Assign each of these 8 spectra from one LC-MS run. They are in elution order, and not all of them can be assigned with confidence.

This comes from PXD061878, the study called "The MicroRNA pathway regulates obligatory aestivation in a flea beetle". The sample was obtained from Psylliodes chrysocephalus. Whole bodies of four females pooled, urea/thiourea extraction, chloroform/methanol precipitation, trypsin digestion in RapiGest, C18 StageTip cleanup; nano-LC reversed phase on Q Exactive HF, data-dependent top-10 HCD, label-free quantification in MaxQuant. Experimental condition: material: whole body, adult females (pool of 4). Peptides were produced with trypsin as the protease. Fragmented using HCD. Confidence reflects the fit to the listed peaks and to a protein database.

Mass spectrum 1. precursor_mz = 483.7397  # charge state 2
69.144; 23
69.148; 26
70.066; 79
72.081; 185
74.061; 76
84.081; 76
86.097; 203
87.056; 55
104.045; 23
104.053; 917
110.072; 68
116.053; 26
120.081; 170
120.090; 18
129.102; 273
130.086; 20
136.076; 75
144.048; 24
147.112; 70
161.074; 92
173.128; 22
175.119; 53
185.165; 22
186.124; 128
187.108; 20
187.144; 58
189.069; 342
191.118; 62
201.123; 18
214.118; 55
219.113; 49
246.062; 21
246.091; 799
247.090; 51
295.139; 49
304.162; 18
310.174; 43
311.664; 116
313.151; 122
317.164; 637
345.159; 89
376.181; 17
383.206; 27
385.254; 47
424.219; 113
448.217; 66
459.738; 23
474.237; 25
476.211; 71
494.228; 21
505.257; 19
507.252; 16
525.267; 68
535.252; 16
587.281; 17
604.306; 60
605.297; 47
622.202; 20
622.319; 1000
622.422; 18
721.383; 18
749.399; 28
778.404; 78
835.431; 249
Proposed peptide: MGGVPTNYK 0.99
Share of listed intensity explained: 80%
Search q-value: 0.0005
Residues the ladder does not order: none
Peak annotations: imm P (70.066); imm V (72.081); imm T (74.061); imm K-NH3 (84.081); imm N (87.056); imm M (104.053); y1-H2O (129.102); y1-NH3 (130.086); imm Y (136.076); y1 (147.112); a2 (161.074); b2 (189.069); GGV internal (214.118); b3 (246.091); PTN-H2O internal (295.139); y2 (310.174); y5++ (311.664); PTN internal (313.151); a4 (317.164); b4 (345.159); y3 (424.219); PTNY internal (476.211); y4-H2O (507.252); y4 (525.267); y5-H2O (604.306); y5-NH3 (605.297); y5 (622.319); y6 (721.383); y7 (778.404); y8 (835.431)

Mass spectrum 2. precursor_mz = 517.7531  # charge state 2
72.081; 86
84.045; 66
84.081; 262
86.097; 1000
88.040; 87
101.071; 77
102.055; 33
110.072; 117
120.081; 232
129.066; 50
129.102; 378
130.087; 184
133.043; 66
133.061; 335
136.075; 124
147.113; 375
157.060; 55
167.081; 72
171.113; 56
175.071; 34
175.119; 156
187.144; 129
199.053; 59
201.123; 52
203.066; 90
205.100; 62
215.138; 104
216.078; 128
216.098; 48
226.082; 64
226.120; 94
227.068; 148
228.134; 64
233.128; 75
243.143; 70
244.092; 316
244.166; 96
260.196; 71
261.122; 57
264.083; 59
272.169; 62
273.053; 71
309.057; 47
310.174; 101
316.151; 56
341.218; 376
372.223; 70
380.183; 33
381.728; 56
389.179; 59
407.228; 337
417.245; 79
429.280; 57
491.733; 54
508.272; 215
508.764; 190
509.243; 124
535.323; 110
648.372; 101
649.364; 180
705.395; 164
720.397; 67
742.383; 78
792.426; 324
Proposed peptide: unassigned

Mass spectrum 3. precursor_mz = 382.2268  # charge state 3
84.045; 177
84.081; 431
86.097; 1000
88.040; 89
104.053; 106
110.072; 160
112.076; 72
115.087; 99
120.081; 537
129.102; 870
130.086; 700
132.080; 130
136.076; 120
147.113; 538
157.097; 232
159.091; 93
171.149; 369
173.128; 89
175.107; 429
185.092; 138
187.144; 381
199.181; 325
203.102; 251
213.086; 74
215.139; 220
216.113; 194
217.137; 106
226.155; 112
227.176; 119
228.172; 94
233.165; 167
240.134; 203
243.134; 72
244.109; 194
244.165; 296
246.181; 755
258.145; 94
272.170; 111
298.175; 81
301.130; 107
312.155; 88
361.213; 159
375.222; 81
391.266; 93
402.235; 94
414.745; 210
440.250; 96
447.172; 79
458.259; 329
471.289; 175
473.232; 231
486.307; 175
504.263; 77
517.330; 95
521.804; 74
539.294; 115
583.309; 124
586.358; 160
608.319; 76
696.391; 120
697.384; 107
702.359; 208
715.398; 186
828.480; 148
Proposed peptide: TTLLEKPDVK selected as M+1 0.99
Share of listed intensity explained: 65%
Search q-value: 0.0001
Residues the ladder does not order: none
Peak annotations: imm E-H2O (84.045); imm K-NH3 (84.081); imm L/I (86.097); imm D (88.040); y1-H2O (129.102); y1-NH3 (130.086); y1 (147.113); a2 (175.107); b2-H2O (185.092); TL-CO internal (187.144); LL-CO internal (199.181); b2 (203.102); PD internal (213.086); TL internal (215.139); KP internal (226.155); LL internal (227.176); y2-H2O (228.172); EK-H2O internal (240.134); LE internal (243.134); y2 (246.181); EK internal (258.145); b3-H2O (298.175); PDV internal (312.155); y3 (361.213); y7++ (414.745); y4-H2O (440.250); y4 (458.259); y8++ (471.289); y9++ (521.804); y5 (586.358); y6-H2O (697.384); y6 (715.398); y7 (828.480)

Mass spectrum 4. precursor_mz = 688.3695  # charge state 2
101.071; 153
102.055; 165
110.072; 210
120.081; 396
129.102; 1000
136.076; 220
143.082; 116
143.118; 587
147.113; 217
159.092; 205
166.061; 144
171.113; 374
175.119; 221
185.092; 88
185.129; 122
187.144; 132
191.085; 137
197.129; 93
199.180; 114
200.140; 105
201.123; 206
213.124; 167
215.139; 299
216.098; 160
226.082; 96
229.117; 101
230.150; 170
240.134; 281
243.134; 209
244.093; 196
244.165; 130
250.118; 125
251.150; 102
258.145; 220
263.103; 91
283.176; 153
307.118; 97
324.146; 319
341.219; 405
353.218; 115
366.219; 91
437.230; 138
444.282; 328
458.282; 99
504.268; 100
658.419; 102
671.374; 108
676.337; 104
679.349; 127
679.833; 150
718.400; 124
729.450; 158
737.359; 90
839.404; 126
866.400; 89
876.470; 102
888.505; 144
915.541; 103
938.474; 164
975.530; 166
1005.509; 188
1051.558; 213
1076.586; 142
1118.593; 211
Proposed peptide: GIETSGLTLN[Deamidated]LEK 0.95
Share of listed intensity explained: 27%
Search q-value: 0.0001
Residues the ladder does not order: G1-I2, G6-L7, T8-L9, N10-E12
Peak annotations: imm E (102.055); y1-H2O (129.102); a2 (143.118); y1 (147.113); b2 (171.113); y2-H2O (258.145); y4 (504.268); y6 (718.400); y8 (888.505); y9 (975.530); y10 (1076.586)

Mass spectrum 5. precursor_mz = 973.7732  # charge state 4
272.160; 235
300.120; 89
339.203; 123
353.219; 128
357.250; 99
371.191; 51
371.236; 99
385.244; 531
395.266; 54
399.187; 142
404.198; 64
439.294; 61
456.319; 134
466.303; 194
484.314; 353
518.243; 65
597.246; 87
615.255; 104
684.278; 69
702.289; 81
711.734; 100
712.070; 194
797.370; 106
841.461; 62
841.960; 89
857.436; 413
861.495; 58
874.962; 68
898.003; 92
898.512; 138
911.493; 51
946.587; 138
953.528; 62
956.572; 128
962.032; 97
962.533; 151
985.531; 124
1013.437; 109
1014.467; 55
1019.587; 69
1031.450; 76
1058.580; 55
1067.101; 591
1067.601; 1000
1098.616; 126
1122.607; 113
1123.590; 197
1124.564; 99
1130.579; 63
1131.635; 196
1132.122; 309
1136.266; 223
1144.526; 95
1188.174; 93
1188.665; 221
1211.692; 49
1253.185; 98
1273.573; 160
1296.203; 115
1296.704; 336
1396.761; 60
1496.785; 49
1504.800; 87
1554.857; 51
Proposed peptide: ASILVPSDVSESISEIEPIQIQNDLILKPAQAVEDK selected as M+3 0.55; ASILVPSDVSESISEIEPIQ[Deamidated]IQNDLILKPAQAVEDK selected as M+2 0.25; ASILVPSDVSESISEIEPIQIQN[Deamidated]DLILKPAQAVEDK selected as M+2 0.10
Either deamidation, or the instrument picked a heavier isotope.
Peak annotations for the first candidate: b3 (272.160); PSD internal (300.120); PIQ internal (339.203); a4 (357.250); b4 (385.244); VPSD internal (399.187); a5 (456.319); b5-H2O (466.303); b5 (484.314); y19+++ (711.734); y19+++ iso1 (712.070); y15++ (841.461); y15++ iso1 (841.960); y8 (857.436); y16++ (898.003); y16++ iso1 (898.512); y17-NH3++ (953.528); y17++ (962.032); y17++ iso1 (962.533); y9 (985.531); y19-NH3++ (1058.580); y19++ (1067.101); y19++ iso1 (1067.601); y10 (1098.616); y20-H2O++ (1122.607); y21++ (1188.174); y21++ iso1 (1188.665); y11 (1211.692); y23++ (1296.203); y23++ iso1 (1296.704)

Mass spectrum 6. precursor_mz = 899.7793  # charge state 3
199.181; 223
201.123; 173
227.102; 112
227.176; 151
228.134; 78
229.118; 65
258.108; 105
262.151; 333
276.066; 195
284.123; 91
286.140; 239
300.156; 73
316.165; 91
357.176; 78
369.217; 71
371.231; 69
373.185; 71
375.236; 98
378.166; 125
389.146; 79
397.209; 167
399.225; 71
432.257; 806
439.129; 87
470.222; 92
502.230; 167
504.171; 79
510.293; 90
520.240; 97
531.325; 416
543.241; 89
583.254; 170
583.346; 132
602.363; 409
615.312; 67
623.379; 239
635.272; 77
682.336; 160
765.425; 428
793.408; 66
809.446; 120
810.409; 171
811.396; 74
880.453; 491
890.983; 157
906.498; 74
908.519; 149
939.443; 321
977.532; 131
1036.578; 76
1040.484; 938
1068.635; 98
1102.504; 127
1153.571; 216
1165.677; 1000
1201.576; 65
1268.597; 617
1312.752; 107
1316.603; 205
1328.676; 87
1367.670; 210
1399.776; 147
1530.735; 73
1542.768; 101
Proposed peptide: ILPEGIGEVQEYVDIC[Carbamidomethyl]DYAVGLSR selected as M+2 0.99
Share of listed intensity explained: 66%
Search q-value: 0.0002
Residues the ladder does not order: P3-G5, G7-E8, S23-R24
Peak annotations: a2 (199.181); LS internal (201.123); PE internal (227.102); b2 (227.176); VQ internal (228.134); EV internal (229.118); QE internal (258.108); y2 (262.151); C[Carbamidomethyl]D internal (276.066); PEG internal (284.123); GEV internal (286.140); EGI internal (300.156); EVQ internal (357.176); y3 (375.236); YVD internal (378.166); LPEG internal (397.209); IGEV internal (399.225); y4 (432.257); C[Carbamidomethyl]DY internal (439.129); b5 (510.293); VQEY internal (520.240); y5 (531.325); y6 (602.363); b6 (623.379); y7 (765.425); b8 (809.446); y8 (880.453); b9 (908.519); b10 (1036.578); y9 (1040.484); y10 (1153.571); y11 (1268.597); b12 (1328.676); y12 (1367.670); y13 (1530.735); b14 (1542.768)

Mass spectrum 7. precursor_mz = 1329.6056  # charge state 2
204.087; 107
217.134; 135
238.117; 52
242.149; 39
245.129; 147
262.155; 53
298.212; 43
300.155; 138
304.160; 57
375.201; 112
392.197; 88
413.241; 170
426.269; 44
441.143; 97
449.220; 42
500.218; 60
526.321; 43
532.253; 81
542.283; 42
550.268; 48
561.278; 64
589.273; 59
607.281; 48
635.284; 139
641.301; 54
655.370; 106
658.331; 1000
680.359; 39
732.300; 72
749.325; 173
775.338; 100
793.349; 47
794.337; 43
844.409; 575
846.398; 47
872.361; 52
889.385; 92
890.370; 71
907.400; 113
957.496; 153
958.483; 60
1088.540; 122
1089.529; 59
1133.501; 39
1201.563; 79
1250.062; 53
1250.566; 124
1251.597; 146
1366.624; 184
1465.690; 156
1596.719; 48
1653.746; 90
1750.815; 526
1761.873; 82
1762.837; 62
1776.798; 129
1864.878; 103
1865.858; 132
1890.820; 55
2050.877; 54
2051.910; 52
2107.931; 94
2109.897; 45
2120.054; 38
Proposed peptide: GTPFFGGENPGMVDYMIWPWAER selected as M+1 0.99
Share of listed intensity explained: 71%
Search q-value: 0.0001
Residues the ladder does not order: G1-T2, G7-E8, E22-R23
Peak annotations: PF-CO internal (217.134); b3-H2O (238.117); PF internal (245.129); y2 (304.160); y3 (375.201); PFF internal (392.197); PFFG internal (449.220); PGMVD internal (500.218); b5-H2O (532.253); b5 (550.268); y4 (561.278); b6-H2O (589.273); b6 (607.281); PFFGGE internal (635.284); y5-NH3 (641.301); y5 (658.331); b8-H2O (775.338); b8 (793.349); y6 (844.409); b9-H2O (889.385); b9-NH3 (890.370); b9 (907.400); y7 (957.496); y8 (1088.540); y20++ (1201.563); y21++ (1250.062); y21++ iso1 (1250.566); y9 (1251.597); y10 (1366.624); y11 (1465.690); y12 (1596.719); y13 (1653.746); y14 (1750.815); y15 (1864.878); y17 (2050.877); y18 (2107.931)

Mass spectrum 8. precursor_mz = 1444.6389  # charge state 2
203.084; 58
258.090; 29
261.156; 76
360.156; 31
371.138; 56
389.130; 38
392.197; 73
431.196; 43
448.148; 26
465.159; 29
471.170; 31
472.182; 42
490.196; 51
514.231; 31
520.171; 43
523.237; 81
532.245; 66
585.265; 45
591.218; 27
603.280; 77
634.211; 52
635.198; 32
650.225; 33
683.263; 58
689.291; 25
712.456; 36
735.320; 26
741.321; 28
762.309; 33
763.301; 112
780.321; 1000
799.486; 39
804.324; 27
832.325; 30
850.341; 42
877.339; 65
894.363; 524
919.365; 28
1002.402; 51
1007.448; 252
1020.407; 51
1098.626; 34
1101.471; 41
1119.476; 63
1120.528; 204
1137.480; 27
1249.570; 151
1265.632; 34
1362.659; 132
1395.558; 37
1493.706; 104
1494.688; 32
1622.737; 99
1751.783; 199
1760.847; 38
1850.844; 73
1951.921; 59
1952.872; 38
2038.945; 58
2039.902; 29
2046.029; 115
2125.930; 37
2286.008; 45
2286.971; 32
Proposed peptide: AMIDTAC[Carbamidomethyl]SSTVEEMLELLNPC[Carbamidomethyl]MMNK 0.99
Share of listed intensity explained: 82%
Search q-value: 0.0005
Residues the ladder does not order: A1-M2, I3-D4, N24-K25
Peak annotations: b2 (203.084); PC[Carbamidomethyl] internal (258.090); y2 (261.156); MID internal (360.156); PC[Carbamidomethyl]M internal (389.130); y3 (392.197); b4 (431.196); DTAC[Carbamidomethyl] internal (448.148); b5-H2O (514.231); PC[Carbamidomethyl]MM internal (520.171); y4 (523.237); b5 (532.245); b6-H2O (585.265); b6 (603.280); PC[Carbamidomethyl]MMN internal (634.211); y5 (683.263); a7 (735.320); b7 (763.301); y6 (780.321); b8-H2O (832.325); b8 (850.341); y7-NH3 (877.339); y7 (894.363); b9-H2O (919.365); y8 (1007.448); b10-H2O (1020.407); b11-H2O (1119.476); y9 (1120.528); b11 (1137.480); y10 (1249.570); y11 (1362.659); b13 (1395.558); y12 (1493.706); y13 (1622.737); y14 (1751.783); y15 (1850.844); y16 (1951.921); y17 (2038.945); y18 (2125.930); y19 (2286.008)